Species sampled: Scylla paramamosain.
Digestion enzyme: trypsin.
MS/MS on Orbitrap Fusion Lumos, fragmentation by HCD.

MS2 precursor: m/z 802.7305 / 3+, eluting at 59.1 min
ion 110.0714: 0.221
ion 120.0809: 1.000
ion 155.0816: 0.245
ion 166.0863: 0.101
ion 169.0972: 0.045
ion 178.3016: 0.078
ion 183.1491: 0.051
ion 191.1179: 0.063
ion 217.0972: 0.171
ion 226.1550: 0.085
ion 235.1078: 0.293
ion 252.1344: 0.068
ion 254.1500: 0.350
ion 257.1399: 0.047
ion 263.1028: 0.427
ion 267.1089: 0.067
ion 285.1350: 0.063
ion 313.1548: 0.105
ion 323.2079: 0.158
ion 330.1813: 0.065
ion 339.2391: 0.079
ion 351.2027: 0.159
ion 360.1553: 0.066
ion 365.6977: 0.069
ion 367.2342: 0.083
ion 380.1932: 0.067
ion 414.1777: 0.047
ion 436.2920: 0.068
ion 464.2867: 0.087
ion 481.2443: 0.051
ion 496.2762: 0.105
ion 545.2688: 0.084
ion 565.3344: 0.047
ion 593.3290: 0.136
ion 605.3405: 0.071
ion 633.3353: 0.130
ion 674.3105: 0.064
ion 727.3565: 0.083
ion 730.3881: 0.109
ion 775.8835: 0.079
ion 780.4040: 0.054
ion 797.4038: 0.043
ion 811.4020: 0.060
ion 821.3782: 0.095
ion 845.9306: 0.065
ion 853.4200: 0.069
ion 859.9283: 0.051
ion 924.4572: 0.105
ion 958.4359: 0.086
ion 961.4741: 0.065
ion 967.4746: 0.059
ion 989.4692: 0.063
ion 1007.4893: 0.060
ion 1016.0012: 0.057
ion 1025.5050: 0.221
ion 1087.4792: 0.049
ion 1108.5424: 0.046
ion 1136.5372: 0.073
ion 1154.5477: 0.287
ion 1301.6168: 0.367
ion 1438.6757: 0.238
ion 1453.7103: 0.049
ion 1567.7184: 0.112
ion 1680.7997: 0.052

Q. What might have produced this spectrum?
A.
- FDLPPGVLEHFETATRDPAFF (prob. 0.99)

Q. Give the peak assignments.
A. y1 = 166.0863, y2 = 313.1548, y4 = 481.2443, y7 = 853.4200, y8 = 924.4572, y9 = 1025.5050, y10 = 1154.5477, y11 = 1301.6168, y12 = 1438.6757, y13 = 1567.7184, y14 = 1680.7997, y17²⁺ = 967.4746, y18²⁺ = 1016.0012, b2 = 263.1028, y9-H2O = 1007.4893, y10-H2O = 1136.5372, a2 = 235.1078, int PG = 155.0816, int PA = 169.0972, int PPG = 252.1344, int PGV = 254.1500, int HF-CO = 257.1399, int EH = 267.1089, int HF = 285.1350, int PPGV = 351.2027, int PGVL = 367.2342, int LEH = 380.1932, int EHF = 414.1777, int PPGVL = 464.2867, int PGVLE = 496.2762, int PPGVLE = 593.3290, int PGVLEH = 633.3353, imm(H) = 110.0714, imm(F) = 120.0809

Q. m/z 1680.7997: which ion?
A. The ion y14 gives the peak at m/z 1680.7997; it corresponds to the last 14 residues (LEHFETATRDPAFF), charge 1+.

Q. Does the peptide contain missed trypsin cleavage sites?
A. 1, after R16.